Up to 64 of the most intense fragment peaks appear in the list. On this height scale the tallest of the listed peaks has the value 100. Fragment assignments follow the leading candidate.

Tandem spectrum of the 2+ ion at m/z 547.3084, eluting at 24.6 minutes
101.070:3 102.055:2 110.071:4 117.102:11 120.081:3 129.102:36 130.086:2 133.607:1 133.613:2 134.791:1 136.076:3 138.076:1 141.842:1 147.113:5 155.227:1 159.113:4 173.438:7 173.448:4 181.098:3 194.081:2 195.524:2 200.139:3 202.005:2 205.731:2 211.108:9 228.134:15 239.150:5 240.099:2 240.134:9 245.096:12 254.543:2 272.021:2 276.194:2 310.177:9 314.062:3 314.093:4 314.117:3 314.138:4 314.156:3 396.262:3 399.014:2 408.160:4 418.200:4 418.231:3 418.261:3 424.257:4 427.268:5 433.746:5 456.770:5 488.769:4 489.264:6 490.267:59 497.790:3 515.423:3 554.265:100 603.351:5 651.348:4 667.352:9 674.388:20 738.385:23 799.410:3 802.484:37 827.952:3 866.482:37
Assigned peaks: y1 +K (147.113) | y2 +Y (310.177) | y4 +PM[+15.9949] (554.265) | y5 +I (667.352) | y6 +A (738.385) | y7 +K (866.482) | y7^2+ (433.746) | b2 +VQ (228.134) | b4 +KA (427.268) | y1-H2O (129.102) | y1-NH3 (130.086) | y4-CH4SO (490.267) | y5-CH4SO (603.351) | y6-CH4SO (674.388) | y7-CH4SO (802.484) | y8-NH3^2+ (489.264) | b2-NH3 (211.108) | a2 (200.139) | int(PM[+15.9949]) (245.096) | int(PM[+15.9949]Y) (408.160) | imm Q (101.070) | imm Y (136.076)
Shortlist:
* VQKAIPM[+15.9949]YK (confident, 99%)
Modifications: oxidation on M7; Molecular formula: C50H84N12O13S; Mass error: +1.9 ppm; Backbone bonds with an ion: 6 of 8; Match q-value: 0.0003; Source protein: V-type proton ATPase subunit E 1 (ATP6V1E1, P36543); Observed mass: 1092.602 Da; Residues whose order the peaks leave open: V1-Q2, P6-M7

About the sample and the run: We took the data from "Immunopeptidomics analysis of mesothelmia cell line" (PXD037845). The origin of the sample is Homo sapiens. Enzyme: none (no digestion step). Run on Orbitrap Fusion.